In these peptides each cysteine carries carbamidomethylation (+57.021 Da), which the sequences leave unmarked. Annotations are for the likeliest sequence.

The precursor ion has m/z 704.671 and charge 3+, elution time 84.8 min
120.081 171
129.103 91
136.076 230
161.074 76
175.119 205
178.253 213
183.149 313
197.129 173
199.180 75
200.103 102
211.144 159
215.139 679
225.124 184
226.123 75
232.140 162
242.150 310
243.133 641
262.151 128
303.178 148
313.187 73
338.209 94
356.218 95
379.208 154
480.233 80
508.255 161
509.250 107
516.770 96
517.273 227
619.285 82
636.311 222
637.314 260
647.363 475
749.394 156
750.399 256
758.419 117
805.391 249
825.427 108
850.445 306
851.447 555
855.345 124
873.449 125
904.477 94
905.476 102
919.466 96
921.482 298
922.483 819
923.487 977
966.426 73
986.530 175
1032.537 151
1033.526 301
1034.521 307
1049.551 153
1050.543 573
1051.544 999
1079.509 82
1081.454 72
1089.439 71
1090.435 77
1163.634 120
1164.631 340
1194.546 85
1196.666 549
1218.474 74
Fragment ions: 805.39: y7, 136.08: Y immonium, 120.08: F immonium, 855.35: b6, 129.10: y1-18, 1194.55: b9, 1081.45: b8
Match: FMEHFYPELIPNVSTCK
ID confidence: probable, 90%
Share of listed intensity explained: 7%; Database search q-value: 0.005; Order taken from the database: F1-Y6, P7-E8, P11-K17
Probable second peptide in the scan: LPPIIDLQVDAGR (2+), giving 175.12: y1, 211.14: b2, 232.14: y2, 303.18: y3, 517.27: y5, 758.42: y7, 986.53: y9, 1196.67: y11

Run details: Organism of origin: Moorella thermoacetica ATCC 39073. Experimental condition: strain: ATCC 39073. Digestion enzyme: trypsin. Spectra were acquired by HCD fragmentation; the instrument was Orbitrap Fusion Lumos.